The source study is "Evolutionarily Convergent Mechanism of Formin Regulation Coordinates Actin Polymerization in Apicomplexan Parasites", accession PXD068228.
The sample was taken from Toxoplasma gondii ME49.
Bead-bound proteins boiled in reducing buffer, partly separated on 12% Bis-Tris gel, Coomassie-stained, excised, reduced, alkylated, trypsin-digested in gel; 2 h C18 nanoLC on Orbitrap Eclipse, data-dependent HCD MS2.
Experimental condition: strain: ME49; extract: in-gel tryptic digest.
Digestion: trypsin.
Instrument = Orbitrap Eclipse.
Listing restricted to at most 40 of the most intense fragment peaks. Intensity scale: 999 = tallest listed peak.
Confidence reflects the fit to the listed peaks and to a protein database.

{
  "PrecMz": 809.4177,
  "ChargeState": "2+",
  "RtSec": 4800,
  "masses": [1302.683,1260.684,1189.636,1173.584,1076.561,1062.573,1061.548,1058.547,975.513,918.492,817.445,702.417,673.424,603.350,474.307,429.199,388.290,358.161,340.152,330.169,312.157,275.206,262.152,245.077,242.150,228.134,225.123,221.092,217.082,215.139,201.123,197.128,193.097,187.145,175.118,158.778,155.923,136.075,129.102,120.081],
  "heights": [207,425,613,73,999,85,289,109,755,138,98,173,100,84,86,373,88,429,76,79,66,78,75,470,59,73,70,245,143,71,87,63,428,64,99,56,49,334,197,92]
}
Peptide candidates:
1. DEIALTGTDVELVSR (99%)
PTMs: none; Monoisotopic mass: 1616.8257 Da; Mass error: -3.0 ppm; Bonds covered: 12 of 14; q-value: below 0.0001; Protein: Ribosomal protein RPL9 (RPL9, A0A125YRM2); Organism: Toxoplasma gondii; Observed mass: 1616.821 Da
Ions assigned: 175.118 y_1, 187.145 int(LT-28), 197.128 int(LT-18), 215.139 int(LT), 217.082 a_2, 245.077 b_2, 262.152 y_2, 330.169 a_3, 340.152 b_3-18, 358.161 b_3, 429.199 b_4, 474.307 y_4, 603.350 y_5, 702.417 y_6, 817.445 y_7, 918.492 y_8, 975.513 y_9, 1058.547 y_10-18, 1076.561 y_10, 1189.636 y_11, 1260.684 y_12